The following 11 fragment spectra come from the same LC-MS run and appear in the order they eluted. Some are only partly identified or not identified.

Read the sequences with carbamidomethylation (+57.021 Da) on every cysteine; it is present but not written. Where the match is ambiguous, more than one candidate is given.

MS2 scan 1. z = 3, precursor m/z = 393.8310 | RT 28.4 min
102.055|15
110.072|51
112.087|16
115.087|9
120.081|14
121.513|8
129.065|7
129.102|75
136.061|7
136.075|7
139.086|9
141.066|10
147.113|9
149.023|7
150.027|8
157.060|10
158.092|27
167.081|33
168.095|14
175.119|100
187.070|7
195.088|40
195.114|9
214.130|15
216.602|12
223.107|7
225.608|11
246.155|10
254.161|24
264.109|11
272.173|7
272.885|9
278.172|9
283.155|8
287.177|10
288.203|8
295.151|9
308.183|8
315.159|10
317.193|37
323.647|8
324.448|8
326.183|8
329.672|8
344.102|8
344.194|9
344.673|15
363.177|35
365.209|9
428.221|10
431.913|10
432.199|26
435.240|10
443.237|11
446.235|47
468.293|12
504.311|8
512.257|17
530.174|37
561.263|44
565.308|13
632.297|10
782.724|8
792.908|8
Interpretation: HGS(+79.97)VSADEAAR
Certainty: strong
Could also be: HGSVS(+79.97)ADEAAR (very weak)
Mods: phosphorylation on S3
Share of listed intensity explained: 48%
Precursor neutral mass: 1178.471 Da
Identified fragments (first sequence): y1 = 175.119; y2 = 246.155; y3 = 317.193; y4 = 446.235; y5 = 561.263; y6 = 632.297; b2 = 195.088; y1-NH3 = 158.092; y4-H2O = 428.221; b3-H3PO4 = 264.109; b4-H3PO4 = 363.177; b5-H2O = 530.174; b5-H3PO4²⁺ = 225.608; int. AD = 187.070; E immonium = 102.055; H immonium = 110.072; R-NH3 immonium = 112.087

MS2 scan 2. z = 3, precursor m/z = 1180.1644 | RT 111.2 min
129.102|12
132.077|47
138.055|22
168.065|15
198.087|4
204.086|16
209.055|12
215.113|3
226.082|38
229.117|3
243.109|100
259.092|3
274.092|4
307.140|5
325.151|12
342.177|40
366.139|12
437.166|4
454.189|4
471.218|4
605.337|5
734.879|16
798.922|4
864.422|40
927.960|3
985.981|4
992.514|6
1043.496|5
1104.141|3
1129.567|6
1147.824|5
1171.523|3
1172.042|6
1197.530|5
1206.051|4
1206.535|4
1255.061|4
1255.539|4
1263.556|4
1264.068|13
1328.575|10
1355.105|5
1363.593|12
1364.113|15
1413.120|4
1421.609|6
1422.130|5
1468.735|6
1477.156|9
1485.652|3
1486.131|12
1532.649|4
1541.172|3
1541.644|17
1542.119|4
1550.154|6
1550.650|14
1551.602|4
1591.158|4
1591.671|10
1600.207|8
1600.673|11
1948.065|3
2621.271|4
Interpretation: NQVEEDAEDS(+79.97)GEADDEEKPEIHKPGQNSFSK
Certainty: strong
Mods: phosphorylation on S10
Share of listed intensity explained: 52%
Precursor neutral mass: 3537.471 Da
Identified fragments: y8 = 864.422; y9 = 992.514; y10 = 1129.567; y13 = 1468.735; y13²⁺ = 734.879; y14²⁺ = 798.922; y16²⁺ = 927.960; y22²⁺ = 1255.061; b2 = 243.109; b3 = 342.177; b4 = 471.218; y1-H2O = 129.102; y22-H3PO4²⁺ = 1206.051; y23-H3PO4²⁺ = 1263.556; y25-H3PO4²⁺ = 1363.593; y27-H3PO4²⁺ = 1485.652; y28-H3PO4²⁺ = 1550.154; b2-NH3 = 226.082; b3-NH3 = 325.151; b4-NH3 = 454.189; a2 = 215.113; int. VE = 229.117; int. EE = 259.092; int. PEIHK = 605.337; y28-H3PO4²⁺ isotope = 1550.650

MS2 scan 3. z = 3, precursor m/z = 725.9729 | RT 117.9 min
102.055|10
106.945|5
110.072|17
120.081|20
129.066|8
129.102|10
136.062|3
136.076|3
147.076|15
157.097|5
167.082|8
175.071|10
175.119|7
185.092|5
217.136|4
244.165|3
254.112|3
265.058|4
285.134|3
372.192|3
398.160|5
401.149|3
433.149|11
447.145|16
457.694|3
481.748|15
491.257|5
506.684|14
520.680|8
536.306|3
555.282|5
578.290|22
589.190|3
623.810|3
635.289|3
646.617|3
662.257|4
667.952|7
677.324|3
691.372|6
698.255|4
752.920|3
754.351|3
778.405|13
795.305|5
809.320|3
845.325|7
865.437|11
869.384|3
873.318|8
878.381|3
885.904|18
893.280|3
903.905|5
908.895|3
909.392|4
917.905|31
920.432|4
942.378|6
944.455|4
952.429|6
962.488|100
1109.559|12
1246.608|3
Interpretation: SSPS(+79.97)TENM(+15.99)HFPSSISSQTR
Certainty: moderate
Could also be: SSPST(+79.97)ENM(+15.99)HFPSSISSQTR (very weak)
Precursor neutral mass: 2174.897 Da
Identified fragments (first sequence): y1 = 175.119; y4 = 491.257; y5 = 578.290; y6 = 691.372; y7 = 778.405; y8 = 865.437; y9 = 962.488; y9²⁺ = 481.748; y10 = 1109.559; y10²⁺ = 555.282; y11 = 1246.608; y11²⁺ = 623.810; y13²⁺ = 754.351; y17³⁺ = 667.952; b2 = 175.071; y16-H3PO4²⁺ = 903.905; b3-H2O = 254.112; a2 = 147.076; int. SP-CO = 157.097; int. SP-H2O = 167.082; int. SP = 185.092; int. PS(+79.97) = 265.058; int. HF = 285.134; E immonium = 102.055; H immonium = 110.072; F immonium = 120.081

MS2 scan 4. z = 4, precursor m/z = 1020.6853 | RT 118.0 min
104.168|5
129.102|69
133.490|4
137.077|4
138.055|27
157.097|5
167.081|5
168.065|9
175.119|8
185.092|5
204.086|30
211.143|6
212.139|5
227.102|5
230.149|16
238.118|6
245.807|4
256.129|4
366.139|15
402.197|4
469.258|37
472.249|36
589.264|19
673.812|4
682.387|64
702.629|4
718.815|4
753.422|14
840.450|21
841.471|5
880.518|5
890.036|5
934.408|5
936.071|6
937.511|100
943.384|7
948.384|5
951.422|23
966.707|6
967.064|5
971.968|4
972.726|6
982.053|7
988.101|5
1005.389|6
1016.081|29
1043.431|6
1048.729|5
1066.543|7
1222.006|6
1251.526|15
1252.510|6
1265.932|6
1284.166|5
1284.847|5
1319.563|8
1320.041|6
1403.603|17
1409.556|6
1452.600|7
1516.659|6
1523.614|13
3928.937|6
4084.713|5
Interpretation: TKGDNPNSHPEPAPSCEREPS(+79.97)GDENCAEPSAPLPAER
Certainty: weak
Could also be: TKGDNPNSHPEPAPS(+79.97)CEREPSGDENCAEPSAPLPAER (weak)
Precursor neutral mass: 4078.712 Da
Identified fragments (first sequence): y1 = 175.119; y4 = 472.249; y6 = 682.387; y7 = 753.422; y8 = 840.450; y9 = 937.511; y9²⁺ = 469.258; y10 = 1066.543; b2 = 230.149; b4 = 402.197; b9 = 951.422; b11²⁺ = 589.264; b27³⁺ = 1005.389; b2-H2O = 212.139; b9-NH3 = 934.408; int. PS-CO = 157.097; int. PS-H2O = 167.081; int. PS = 185.092; int. PL = 211.143; int. PE = 227.102; int. APS-H2O = 238.118; int. APS = 256.129

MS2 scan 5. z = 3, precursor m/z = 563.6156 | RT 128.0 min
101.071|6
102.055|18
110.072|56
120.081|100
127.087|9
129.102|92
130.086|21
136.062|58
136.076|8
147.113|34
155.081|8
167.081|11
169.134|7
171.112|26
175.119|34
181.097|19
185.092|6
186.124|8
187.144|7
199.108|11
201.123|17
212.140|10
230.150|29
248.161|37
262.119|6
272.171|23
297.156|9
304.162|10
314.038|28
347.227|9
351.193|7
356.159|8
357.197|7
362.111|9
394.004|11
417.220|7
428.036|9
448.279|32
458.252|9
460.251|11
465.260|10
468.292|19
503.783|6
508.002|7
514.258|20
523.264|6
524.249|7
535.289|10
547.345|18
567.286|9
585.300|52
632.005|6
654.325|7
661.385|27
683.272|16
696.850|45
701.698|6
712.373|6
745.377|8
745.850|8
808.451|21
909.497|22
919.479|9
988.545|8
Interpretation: TKS(+79.97)TGGAPTFNVTVTK
Certainty: weak
Could also be: T(+79.97)KSTGGAPTFNVTVTK (very weak); TKST(+79.97)GGAPTFNVTVTK (very weak)
Precursor neutral mass: 1687.825 Da
Identified fragments (first sequence): y1 = 147.113; y2 = 248.161; y3 = 347.227; y4 = 448.279; y5 = 547.345; y6 = 661.385; y7 = 808.451; y8 = 909.497; y9²⁺ = 503.783; b2 = 230.150; b7 = 683.272; y1-H2O = 129.102; y1-NH3 = 130.086; y9-H2O = 988.545; b2-H2O = 212.140; b6-H3PO4 = 514.258; b7-H3PO4 = 585.300; F immonium = 120.081

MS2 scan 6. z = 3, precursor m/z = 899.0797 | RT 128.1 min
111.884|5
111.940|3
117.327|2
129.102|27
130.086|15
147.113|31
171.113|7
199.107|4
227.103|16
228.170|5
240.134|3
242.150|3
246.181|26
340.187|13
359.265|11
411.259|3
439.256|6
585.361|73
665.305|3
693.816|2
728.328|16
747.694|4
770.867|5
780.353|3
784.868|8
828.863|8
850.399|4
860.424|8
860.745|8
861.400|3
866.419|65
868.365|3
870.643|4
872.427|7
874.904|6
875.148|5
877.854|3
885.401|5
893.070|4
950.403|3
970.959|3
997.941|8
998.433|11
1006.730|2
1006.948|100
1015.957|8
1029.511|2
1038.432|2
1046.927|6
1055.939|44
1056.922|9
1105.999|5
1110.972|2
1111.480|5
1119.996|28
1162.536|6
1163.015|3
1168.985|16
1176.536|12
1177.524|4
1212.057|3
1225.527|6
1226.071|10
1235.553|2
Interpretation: LGADESEEEGRRGS(+79.97)LSNAGDPEIVK
Certainty: strong
Mods: phosphorylation on S14
Share of listed intensity explained: 78%
Precursor neutral mass: 2694.217 Da
Identified fragments: y1 = 147.113; y2 = 246.181; y3 = 359.265; y5 = 585.361; b2 = 171.113; b3 = 242.150; b12²⁺ = 665.305; b13²⁺ = 693.816; b20²⁺ = 1055.939; b22²⁺ = 1168.985; b23²⁺ = 1225.527; y1-H2O = 129.102; y1-NH3 = 130.086; y2-H2O = 228.170; b14-H3PO4²⁺ = 728.328; b15-H3PO4²⁺ = 784.868; b16-H2O²⁺ = 868.365; b17-H3PO4²⁺ = 885.401; b20-H3PO4²⁺ = 1006.948; b20-H2O²⁺ = 1046.927; b22-H3PO4²⁺ = 1119.996; b23-H3PO4²⁺ = 1176.536; b24-H3PO4²⁺ = 1226.071; precursor-H3PO4³⁺ = 866.419; precursor-H2O³⁺ = 893.070; int. PE-CO = 199.107; int. PE = 227.103; int. PEI = 340.187; int. PEIV = 439.256

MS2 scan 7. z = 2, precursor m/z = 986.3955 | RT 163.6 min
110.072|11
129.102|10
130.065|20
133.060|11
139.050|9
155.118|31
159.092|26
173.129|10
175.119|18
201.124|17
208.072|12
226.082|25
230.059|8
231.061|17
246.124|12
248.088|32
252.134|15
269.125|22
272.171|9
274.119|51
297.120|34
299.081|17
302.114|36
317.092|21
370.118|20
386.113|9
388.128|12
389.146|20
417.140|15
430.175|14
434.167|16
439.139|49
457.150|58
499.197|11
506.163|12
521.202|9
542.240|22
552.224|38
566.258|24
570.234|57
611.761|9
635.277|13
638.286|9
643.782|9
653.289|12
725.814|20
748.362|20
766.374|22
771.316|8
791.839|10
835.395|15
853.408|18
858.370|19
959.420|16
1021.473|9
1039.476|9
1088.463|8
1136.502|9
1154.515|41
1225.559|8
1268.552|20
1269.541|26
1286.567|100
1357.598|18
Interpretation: LSS(+79.97)CSAPTETHSLSWDN
Certainty: moderate
Could also be: LSSCS(+79.97)APTETHSLSWDN (very weak); LS(+79.97)SCSAPTETHSLSWDN (very weak)
Precursor neutral mass: 1970.776 Da
Identified fragments (first sequence): y1 = 133.060; y2 = 248.088; y3 = 434.167; y4 = 521.202; y7 = 858.370; y8 = 959.420; y9 = 1088.463; y11 = 1286.567; y11²⁺ = 643.782; y12 = 1357.598; b2 = 201.124; y2-NH3 = 231.061; y3-NH3 = 417.140; y11-H2O = 1268.552; y11-NH3 = 1269.541; y11-NH3²⁺ = 635.277; b4-H3PO4 = 430.175; a2 = 173.129; int. SWD = 389.146; int. PTETH = 566.258; int. PTETHS = 653.289; H immonium = 110.072; W immonium = 159.092

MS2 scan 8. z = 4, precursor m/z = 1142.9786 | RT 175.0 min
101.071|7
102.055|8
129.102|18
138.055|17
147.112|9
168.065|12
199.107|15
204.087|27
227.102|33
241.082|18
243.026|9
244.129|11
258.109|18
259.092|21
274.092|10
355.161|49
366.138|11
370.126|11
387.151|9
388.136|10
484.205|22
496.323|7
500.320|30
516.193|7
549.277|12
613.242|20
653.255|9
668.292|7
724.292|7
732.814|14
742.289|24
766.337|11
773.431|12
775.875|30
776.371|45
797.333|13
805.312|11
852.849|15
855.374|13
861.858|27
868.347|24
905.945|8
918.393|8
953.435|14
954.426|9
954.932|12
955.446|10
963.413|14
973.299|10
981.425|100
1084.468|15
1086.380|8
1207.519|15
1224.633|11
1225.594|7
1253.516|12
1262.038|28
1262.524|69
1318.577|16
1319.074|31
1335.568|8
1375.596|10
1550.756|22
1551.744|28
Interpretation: GSAPHSESDLPEQEEEILGS(+79.97)DDDEQEDPNDYCKGGYHLVK
Certainty: strong
Mods: phosphorylation on S20
Share of listed intensity explained: 54%
Precursor neutral mass: 4567.885 Da
Identified fragments: y1 = 147.112; y4 = 496.323; y7 = 773.431; y10 = 1224.633; y13 = 1550.756; y13²⁺ = 775.875; b9 = 868.347; b10 = 981.425; b12 = 1207.519; b13 = 1335.568; b13²⁺ = 668.292; b14²⁺ = 732.814; b15²⁺ = 797.333; b16²⁺ = 861.858; b17²⁺ = 918.393; y1-H2O = 129.102; y16-NH3²⁺ = 953.435; y22-H3PO4²⁺ = 1262.038; b10-H2O = 963.413; b14-NH3²⁺ = 724.292; b16-H2O²⁺ = 852.849; int. PEQ = 355.161; int. EEE-H2O = 370.126; int. EQE = 387.151; int. EEE = 388.136; int. PEQE = 484.205; int. EQEE = 516.193; int. PEQEE = 613.242; int. PHSESD = 653.255; int. PEQEEE = 742.289; Q immonium = 101.071; E immonium = 102.055; y13²⁺ isotope = 776.371

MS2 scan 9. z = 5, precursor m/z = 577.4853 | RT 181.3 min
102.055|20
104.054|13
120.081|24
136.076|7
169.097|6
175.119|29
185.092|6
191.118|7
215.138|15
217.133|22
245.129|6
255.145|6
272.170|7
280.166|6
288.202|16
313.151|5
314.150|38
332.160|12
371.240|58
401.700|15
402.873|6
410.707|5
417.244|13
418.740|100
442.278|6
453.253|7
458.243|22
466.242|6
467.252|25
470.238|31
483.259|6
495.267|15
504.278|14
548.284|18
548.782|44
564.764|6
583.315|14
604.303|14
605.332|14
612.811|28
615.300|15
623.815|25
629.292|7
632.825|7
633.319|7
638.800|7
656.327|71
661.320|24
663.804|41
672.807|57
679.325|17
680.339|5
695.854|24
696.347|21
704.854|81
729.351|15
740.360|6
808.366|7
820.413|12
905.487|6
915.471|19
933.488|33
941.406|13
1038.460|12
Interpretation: ELTNRHS(+79.97)LPFSLPSQMEPRPDVPR
Certainty: weak
Could also be: ELT(+79.97)NRHSLPFSLPSQMEPRPDVPR (weak)
Precursor neutral mass: 2882.390 Da
Identified fragments (first sequence): y1 = 175.119; y2 = 272.170; y3 = 371.240; y5 = 583.315; y7²⁺ = 418.740; y8²⁺ = 483.259; y9²⁺ = 548.782; y10²⁺ = 612.811; y11²⁺ = 656.327; y12²⁺ = 704.854; y12³⁺ = 470.238; b9²⁺ = 564.764; y2-NH3 = 255.145; y10-NH3²⁺ = 604.303; y12-H2O²⁺ = 695.854; y12-NH3²⁺ = 696.347; b7-H3PO4 = 820.413; b7-H3PO4²⁺ = 410.707; b8-H3PO4 = 933.488; b8-H3PO4²⁺ = 467.252; b10-H2O²⁺ = 629.292; b11-H3PO4²⁺ = 632.825; b11-H2O²⁺ = 672.807; b12-H2O²⁺ = 729.351; a1 = 102.055; a2 = 215.138; int. PS = 185.092; int. PF-CO = 217.133; int. PF = 245.129; int. PSQ = 313.151; int. PFS-H2O = 314.150; int. PFS = 332.160; int. PRPD = 466.242; M immonium = 104.054; F immonium = 120.081

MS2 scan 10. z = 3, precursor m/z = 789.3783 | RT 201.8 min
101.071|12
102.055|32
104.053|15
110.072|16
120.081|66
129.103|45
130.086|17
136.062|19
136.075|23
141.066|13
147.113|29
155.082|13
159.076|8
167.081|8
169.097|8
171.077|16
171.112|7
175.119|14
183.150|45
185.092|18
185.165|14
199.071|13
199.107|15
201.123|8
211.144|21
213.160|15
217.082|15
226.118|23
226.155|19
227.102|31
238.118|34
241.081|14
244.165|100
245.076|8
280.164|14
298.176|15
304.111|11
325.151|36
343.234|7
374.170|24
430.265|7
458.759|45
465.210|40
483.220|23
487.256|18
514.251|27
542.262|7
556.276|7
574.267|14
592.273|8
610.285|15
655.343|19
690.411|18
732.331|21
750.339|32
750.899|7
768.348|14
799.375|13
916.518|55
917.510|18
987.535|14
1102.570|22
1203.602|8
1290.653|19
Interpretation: SAPSSAPST(+79.97)PLSTDAPEFLSVPK
Certainty: very weak
Could also be: SAPSSAPS(+79.97)TPLSTDAPEFLSVPK (very weak); SAPSS(+79.97)APSTPLSTDAPEFLSVPK (very weak); SAPS(+79.97)SAPSTPLSTDAPEFLSVPK (very weak)
Precursor neutral mass: 2365.113 Da
Identified fragments (first sequence): y1 = 147.113; y2 = 244.165; y3 = 343.234; y4 = 430.265; y6 = 690.411; y8 = 916.518; y8²⁺ = 458.759; y9 = 987.535; y10 = 1102.570; y11 = 1203.602; y12 = 1290.653; y14²⁺ = 750.899; b2 = 159.076; y1-H2O = 129.103; y1-NH3 = 130.086; y2-H2O = 226.155; b2-H2O = 141.066; b3-H2O = 238.118; b4-H2O = 325.151; b6-H2O = 483.220; b9-H3PO4 = 768.348; int. PS-H2O = 167.081; int. AP = 169.097; int. PL-CO = 183.150; int. PS = 185.092; int. TD-H2O = 199.071; int. PE-CO = 199.107; int. LS = 201.123; int. PL = 211.144; int. TD = 217.082; int. PE = 227.102; int. PLS-H2O = 280.164; int. PLS = 298.176; int. STD = 304.111; int. PEF = 374.170; int. PEFL = 487.256; int. PLSTD = 514.251; E immonium = 102.055; F immonium = 120.081

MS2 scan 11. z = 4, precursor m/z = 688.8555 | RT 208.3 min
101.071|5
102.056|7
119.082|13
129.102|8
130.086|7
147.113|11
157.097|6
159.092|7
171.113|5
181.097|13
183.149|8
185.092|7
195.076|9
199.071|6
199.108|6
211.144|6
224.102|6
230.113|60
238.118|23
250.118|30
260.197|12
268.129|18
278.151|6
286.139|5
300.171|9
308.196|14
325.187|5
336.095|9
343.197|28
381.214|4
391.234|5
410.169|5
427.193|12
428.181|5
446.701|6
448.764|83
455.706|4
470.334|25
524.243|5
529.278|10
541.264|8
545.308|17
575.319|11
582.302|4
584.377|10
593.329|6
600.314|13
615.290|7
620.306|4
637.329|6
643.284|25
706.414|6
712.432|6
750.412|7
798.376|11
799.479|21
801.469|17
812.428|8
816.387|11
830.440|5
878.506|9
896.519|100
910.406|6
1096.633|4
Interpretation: TQLWASEPGT(+79.97)PPLPTSLPSQNPILK
Certainty: strong
Mods: phosphorylation on T10
Share of listed intensity explained: 74%
Precursor neutral mass: 2751.393 Da
Identified fragments: y1 = 147.113; y2 = 260.197; y4 = 470.334; y5 = 584.377; y6 = 712.432; y8 = 896.519; y8²⁺ = 448.764; y10 = 1096.633; y15²⁺ = 801.469; b2 = 230.113; b3 = 343.197; b4 = 529.278; b5 = 600.314; b7 = 816.387; y1-H2O = 129.102; y1-NH3 = 130.086; y7-H2O²⁺ = 391.234; y8-H2O = 878.506; b3-H2O = 325.187; b5-H2O = 582.302; b7-H2O = 798.376; int. PS-CO = 157.097; int. PT-CO = 171.113; int. PT-H2O = 181.097; int. PL-CO = 183.149; int. PS = 185.092; int. PT = 199.108; int. PL = 211.144; int. PTS-H2O = 268.129; int. PTS = 286.139; int. LW = 300.171; int. PPL = 308.196; int. PGT(+79.97) = 336.095; int. PSQN = 427.193; int. PSQNP = 524.243; int. PPLPTS = 593.329; int. PSQNPI = 637.329; int. PGT(+79.97)PPL = 643.284; Q immonium = 101.071; E immonium = 102.056; W immonium = 159.092

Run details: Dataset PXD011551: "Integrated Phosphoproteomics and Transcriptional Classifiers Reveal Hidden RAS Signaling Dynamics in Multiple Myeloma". organism=Homo sapiens. Experimental condition: health: multiple myeloma; strain: AMO-1; extract: phosphopeptide enrichment (Fe3+-IMAC). The protease here was trypsin. Mass spectrometer: Q Exactive Plus. Fragmentation method: HCD.